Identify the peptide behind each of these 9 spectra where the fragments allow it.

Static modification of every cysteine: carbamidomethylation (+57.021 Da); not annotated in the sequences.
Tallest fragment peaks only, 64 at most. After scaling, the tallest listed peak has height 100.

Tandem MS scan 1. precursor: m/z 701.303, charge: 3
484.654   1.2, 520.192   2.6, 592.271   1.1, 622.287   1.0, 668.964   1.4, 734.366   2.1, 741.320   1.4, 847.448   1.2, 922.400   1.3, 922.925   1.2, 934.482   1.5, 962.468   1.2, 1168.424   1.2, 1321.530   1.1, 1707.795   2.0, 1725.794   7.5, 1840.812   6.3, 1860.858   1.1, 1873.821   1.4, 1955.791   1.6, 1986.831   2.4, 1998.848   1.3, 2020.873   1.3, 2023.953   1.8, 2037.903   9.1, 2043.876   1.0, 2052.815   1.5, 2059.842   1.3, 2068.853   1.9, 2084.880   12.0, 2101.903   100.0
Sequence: NM[Oxidation]DPLNDNVTSLLNASSDK and a calcium ion in place of two protons (+37.947 Da), position not fixed by the fragments
Probability: 35%
Other possibilities: NMDP[Oxidation]LNDNVTSLLNASSDK with a calcium ion in place of two protons (+37.947 Da) (unlocalised) - 5%
These differ only in where the modification sits.
Ions assigned for the leading candidate: 734.366 [y(7)], 847.448 [y(8)], 934.482 [y(9)], 1725.794 [y(16)], 1840.812 [y(17)], 1168.424 [b(10)], 1955.791 [b(18)], 1707.795 [y(16)-H2O], 2101.903 [prec]

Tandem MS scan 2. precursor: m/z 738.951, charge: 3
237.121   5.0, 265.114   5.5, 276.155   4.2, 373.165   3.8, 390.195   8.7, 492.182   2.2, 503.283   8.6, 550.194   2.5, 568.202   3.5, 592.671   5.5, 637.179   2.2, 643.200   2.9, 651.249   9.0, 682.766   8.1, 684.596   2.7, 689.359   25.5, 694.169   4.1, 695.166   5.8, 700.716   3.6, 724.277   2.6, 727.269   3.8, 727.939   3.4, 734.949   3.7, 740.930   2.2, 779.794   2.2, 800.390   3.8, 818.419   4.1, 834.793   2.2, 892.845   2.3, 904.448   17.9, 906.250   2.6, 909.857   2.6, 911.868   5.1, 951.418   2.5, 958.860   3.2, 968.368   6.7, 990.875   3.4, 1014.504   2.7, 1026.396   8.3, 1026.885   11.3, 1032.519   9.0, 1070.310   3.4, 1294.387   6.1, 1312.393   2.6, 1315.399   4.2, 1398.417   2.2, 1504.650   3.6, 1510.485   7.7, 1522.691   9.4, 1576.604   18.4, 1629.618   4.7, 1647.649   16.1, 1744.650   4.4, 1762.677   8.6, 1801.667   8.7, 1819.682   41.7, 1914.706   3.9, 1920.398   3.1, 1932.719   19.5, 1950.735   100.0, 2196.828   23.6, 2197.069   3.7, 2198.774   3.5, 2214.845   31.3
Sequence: YTM[Oxidation]GDAPDYDQSQWLNEK, carrying a calcium ion in place of two protons (+37.947 Da) at an undetermined site
Probability: 80%
Other possibilities: YTMGDAP[Oxidation]DYDQSQWLNEK with a calcium ion in place of two protons (+37.947 Da) (unlocalised) - 5%
These differ only in where the modification sits.
Organism: Mus musculus
Ions assigned for the leading candidate: 276.155 [y(2)], 390.195 [y(3)], 503.283 [y(4)], 689.359 [y(5)], 904.448 [y(7)], 1032.519 [y(8)], 1522.691 [y(12)], 1950.735 [y(16)], 1026.396 [y(17)²⁺], 684.596 [y(17)³⁺], 265.114 [b(2)], 373.165 [y(3)-NH3], 800.390 [y(6)-NH3], 1014.504 [y(8)-H2O], 1504.650 [y(12)-H2O], 1932.719 [y(16)-H2O], 1294.387 [b(11)-NH3], 237.121 [a(2)], 2214.845 [prec]

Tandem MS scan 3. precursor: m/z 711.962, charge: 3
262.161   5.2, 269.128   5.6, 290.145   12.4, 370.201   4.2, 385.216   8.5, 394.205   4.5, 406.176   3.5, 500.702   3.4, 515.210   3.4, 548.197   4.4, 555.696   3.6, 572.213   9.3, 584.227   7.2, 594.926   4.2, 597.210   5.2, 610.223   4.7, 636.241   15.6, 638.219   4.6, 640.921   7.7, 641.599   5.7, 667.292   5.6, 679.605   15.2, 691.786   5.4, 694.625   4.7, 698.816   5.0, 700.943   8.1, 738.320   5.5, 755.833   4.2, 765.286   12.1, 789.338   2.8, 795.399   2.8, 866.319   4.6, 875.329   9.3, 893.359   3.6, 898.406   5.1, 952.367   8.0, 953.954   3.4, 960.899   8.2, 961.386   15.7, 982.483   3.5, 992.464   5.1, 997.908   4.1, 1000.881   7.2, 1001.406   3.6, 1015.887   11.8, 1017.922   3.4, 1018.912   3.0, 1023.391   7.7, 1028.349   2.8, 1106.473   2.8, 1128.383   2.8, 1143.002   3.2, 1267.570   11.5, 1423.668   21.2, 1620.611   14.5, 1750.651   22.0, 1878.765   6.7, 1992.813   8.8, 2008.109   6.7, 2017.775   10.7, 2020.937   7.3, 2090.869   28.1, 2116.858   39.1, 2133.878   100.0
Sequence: VNK[Carbamyl]ECCHGDLLECADDR
Probability: 85%
Modifications: carbamylation on K3; Share of listed intensity explained: 38%; Organism: Mus musculus; Order taken from the database: C5-G8, C13-D15, D16-R17
Ions assigned: 290.145 [y(2)], 636.241 [y(5)], 765.286 [y(6)], 1106.473 [y(9)], 1620.611 [y(13)], 875.329 [y(14)²⁺], 960.899 [y(15)²⁺], 640.921 [y(15)³⁺], 1017.922 [y(16)²⁺], 385.216 [b(3)], 572.213 [b(9)²⁺], 866.319 [y(14)-H2O²⁺], 952.367 [y(15)-NH3²⁺], 2017.775 [y(16)-NH3], 2133.878 [prec]

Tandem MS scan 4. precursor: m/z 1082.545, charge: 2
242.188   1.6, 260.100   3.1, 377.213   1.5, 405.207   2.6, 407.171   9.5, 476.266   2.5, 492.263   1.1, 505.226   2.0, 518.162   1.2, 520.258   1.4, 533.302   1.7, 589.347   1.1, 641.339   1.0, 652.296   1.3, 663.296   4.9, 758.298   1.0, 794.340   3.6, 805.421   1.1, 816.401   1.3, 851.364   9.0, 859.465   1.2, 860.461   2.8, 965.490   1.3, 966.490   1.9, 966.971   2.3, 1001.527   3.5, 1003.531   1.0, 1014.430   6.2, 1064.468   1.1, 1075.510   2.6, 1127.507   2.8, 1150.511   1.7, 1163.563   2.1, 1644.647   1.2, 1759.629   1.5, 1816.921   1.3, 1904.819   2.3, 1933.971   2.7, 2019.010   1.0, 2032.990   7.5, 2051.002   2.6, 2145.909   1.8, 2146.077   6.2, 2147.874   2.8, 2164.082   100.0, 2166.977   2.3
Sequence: YAGLKPEELPTCESLKDTI
Probability: 90%
Modifications: only the fixed ones; Share of listed intensity explained: 60%; Organism: Mus musculus; Order taken from the database: Y1-A2, G3-L4, P6-L9, P10-C12, E13-S14
Ions assigned: 476.266 [y(4)], 589.347 [y(5)], 805.421 [y(7)], 1163.563 [y(10)], 816.401 [y(14)²⁺], 965.490 [y(17)²⁺], 405.207 [b(4)], 533.302 [b(5)], 1001.527 [b(9)], 1816.921 [b(16)], 966.490 [b(17)²⁺], 2032.990 [b(18)], 492.263 [b(9)-H2O²⁺], 2164.082 [prec]

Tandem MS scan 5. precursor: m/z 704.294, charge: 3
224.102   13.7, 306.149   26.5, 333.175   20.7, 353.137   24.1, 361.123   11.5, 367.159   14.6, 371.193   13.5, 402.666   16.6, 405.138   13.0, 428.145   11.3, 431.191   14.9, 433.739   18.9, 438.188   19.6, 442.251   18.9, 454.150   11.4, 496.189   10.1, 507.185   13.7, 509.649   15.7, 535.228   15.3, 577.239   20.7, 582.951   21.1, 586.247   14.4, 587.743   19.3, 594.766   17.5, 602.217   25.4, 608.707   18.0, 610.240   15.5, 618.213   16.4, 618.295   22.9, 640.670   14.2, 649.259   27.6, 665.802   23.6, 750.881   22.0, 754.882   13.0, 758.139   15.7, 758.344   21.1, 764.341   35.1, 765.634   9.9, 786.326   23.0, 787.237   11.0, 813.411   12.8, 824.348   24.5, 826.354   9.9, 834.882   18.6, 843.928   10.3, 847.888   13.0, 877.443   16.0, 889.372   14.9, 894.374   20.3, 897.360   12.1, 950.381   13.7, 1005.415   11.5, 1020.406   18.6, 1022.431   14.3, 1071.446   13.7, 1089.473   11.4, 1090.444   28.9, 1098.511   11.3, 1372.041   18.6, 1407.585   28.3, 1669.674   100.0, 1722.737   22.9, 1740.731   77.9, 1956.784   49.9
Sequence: GPSEAPQEAEAEEGATSDGEK + a sodium ion in place of a proton (+21.982 Da) (site open)
Probability: 40%
Ions assigned: 333.175 [y(3)], 535.228 [y(5)], 764.341 [y(8)], 1022.431 [y(10)], 1669.674 [y(16)], 1740.731 [y(17)], 1956.784 [y(19)], 889.372 [b(9)], 438.188 [y(9)-H2O²⁺], 1005.415 [y(10)-NH3], 826.354 [y(16)-H2O²⁺], 1722.737 [y(17)-H2O], 224.102 [b(3)-H2O], 1071.446 [b(11)-H2O]

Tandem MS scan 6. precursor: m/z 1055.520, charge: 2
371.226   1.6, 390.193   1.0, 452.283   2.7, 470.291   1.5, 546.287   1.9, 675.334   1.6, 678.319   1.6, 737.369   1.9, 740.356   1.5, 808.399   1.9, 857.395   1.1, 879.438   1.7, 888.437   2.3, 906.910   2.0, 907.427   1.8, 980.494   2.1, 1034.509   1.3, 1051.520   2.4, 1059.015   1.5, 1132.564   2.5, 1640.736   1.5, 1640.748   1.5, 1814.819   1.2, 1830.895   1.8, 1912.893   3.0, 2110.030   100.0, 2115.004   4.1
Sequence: VVVTAPSPDAPMFVMGVNEK with a sodium ion in place of a proton (+21.982 Da) (unlocalised)
Probability: 40%
Ions assigned: 390.193 [y(3)], 546.287 [y(5)], 1640.748 [y(15)], 906.910 [y(17)²⁺], 470.291 [b(5)], 888.437 [b(9)], 452.283 [b(5)-H2O]

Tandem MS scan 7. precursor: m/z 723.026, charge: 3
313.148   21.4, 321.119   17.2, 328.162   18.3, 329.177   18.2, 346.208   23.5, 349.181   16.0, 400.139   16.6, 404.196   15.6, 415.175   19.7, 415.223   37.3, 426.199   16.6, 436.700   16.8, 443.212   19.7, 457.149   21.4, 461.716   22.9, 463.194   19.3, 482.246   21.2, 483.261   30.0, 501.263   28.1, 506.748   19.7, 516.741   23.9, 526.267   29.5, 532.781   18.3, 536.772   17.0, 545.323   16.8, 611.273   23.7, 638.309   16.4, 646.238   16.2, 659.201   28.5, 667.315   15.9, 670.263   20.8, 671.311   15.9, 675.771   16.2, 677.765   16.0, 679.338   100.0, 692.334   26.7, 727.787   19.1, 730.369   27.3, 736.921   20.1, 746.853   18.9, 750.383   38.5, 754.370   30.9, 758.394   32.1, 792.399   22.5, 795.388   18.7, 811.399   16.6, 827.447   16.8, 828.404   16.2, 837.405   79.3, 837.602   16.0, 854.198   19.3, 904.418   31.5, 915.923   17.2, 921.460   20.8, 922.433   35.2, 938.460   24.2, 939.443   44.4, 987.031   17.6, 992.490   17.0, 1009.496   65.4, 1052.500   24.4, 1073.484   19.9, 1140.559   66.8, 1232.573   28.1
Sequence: TVQTAAANAASTAATSAAQN[Deamidated]AFK
Probability: 65%
Other possibilities: TVQTAAANAASTAATSAAQ[Deamidated]NAFK - 20%
These differ only in where the modification sits.
Organism: Mus musculus
Ions assigned for the leading candidate: 679.338 [y(6)], 750.383 [y(7)], 837.405 [y(8)], 938.460 [y(9)], 1009.496 [y(10)], 329.177 [b(3)], 501.263 [b(5)], 754.370 [y(16)-NH3²⁺], 483.261 [b(5)-H2O], 811.399 [b(9)-NH3], 1140.559 [b(13)-H2O], 328.162 [AAAN internal]

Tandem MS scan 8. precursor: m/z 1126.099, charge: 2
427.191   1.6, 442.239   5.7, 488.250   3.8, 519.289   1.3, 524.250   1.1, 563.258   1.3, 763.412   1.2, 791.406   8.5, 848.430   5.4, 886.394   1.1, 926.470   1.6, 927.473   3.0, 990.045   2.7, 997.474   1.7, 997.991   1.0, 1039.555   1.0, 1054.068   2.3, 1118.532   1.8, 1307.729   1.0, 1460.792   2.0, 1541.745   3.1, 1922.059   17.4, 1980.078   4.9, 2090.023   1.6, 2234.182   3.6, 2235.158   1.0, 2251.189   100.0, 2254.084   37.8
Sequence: GSQGPPGPIGPPGLIGEQGIP[Oxidation]GPR
Probability: 35%
Ions assigned: 442.239 [y(4)], 926.470 [y(9)], 1039.555 [y(10)], 1460.792 [y(15)], 1922.059 [y(20)], 990.045 [y(21)²⁺], 1054.068 [y(22)²⁺], 427.191 [b(5)], 524.250 [b(6)], 791.406 [b(9)], 848.430 [b(10)], 563.258 [b(7)-H2O], 927.473 [b(11)-H2O], 1307.729 [b(15)-H2O], 763.412 [a(9)], 2251.189 [prec], 519.289 [PPGPIG internal]

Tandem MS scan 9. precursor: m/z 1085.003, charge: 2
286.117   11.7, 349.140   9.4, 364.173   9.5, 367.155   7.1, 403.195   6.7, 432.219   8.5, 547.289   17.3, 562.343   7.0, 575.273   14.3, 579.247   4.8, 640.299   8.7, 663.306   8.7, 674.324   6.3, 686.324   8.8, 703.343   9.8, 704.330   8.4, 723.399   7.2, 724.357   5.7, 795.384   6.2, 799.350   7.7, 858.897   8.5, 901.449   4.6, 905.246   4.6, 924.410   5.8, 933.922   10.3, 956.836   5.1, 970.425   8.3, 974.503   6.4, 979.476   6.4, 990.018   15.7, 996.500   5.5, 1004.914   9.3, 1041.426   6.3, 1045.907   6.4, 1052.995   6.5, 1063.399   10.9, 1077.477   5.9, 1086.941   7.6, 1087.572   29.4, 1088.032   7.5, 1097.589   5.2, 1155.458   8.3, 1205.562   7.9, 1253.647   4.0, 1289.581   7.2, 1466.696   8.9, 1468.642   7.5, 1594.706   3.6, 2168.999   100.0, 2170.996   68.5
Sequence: PSAVGYQPTLATDMGTM[Oxidation]QER
Probability: 65%
Other possibilities: PSAVGYQPTLATDM[Oxidation]GTMQER - 15%
These differ only in where the modification sits.
Ions assigned for the leading candidate: 432.219 [y(3)], 579.247 [y(4)], 1155.458 [y(10)], 1594.706 [y(14)], 575.273 [b(6)], 703.343 [b(7)], 901.449 [b(9)], 686.324 [b(7)-NH3], 996.500 [b(10)-H2O], 1052.995 [prec-CH4SO²⁺]

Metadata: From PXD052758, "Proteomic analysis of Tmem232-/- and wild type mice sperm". Biological source: Mus musculus. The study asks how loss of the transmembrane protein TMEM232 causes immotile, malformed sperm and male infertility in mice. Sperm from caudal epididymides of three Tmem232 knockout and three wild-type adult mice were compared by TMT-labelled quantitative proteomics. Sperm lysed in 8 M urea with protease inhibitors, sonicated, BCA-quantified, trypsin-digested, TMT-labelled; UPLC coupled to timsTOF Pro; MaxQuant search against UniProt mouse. The digesting enzyme was trypsin. Acquisition instrument: timsTOF Pro. The software merged each recognised isotope cluster into one peak at charge 1.